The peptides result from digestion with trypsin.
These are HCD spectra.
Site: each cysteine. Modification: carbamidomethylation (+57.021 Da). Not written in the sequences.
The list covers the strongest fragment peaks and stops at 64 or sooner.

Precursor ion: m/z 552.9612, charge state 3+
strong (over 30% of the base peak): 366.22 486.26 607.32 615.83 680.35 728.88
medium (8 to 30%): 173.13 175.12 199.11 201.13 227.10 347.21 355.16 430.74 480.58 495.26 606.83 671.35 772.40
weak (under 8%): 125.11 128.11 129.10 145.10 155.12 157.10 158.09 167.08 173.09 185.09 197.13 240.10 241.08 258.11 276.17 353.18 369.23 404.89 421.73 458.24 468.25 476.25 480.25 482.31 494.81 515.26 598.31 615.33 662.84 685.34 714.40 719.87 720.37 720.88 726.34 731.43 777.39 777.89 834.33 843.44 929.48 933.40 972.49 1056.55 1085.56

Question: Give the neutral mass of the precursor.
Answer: The m/z less the proton mass (1.00728), all multiplied by 3, is 1655.862 Da.

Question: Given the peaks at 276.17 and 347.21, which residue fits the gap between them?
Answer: Observed 71.04, residue mass 71.04, matched to alanine (A).

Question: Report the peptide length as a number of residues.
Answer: Length: 14 residues.

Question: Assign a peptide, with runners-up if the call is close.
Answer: LSPEQLEEVREATR
Match confidence: confident

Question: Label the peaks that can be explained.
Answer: {"y1": 175.12, "y2": 276.17, "y3": 347.21, "y4": 476.25, "y6": 731.43, "y6++": 366.22, "y7++": 430.74, "y8++": 495.26, "y10++": 615.83, "y11++": 680.35, "y12++": 728.88, "y13++": 772.40, "y13+++": 515.26, "b2": 201.13, "y1-NH3": 158.09, "y4-H2O": 458.24, "y5-NH3": 615.33, "y7-NH3": 843.44, "y7-H2O++": 421.73, "y8-NH3": 972.49, "y8-H2O++": 486.26, "y9-NH3": 1085.56, "y10-H2O++": 606.83, "y10-NH3++": 607.32, "y11-H2O++": 671.35, "y12-H2O++": 719.87, "y12-NH3++": 720.37, "a2": 173.13, "AT-CO internal": 145.10, "SP-CO internal": 157.10, "SP-H2O internal": 167.08, "AT internal": 173.09, "SP internal": 185.09, "PE-CO internal": 199.11, "PE internal": 227.10, "EQ-H2O internal": 240.10, "EQ internal": 258.11, "PEQ internal": 355.16, "PEQL internal": 468.25, "PEQLEE internal": 726.34}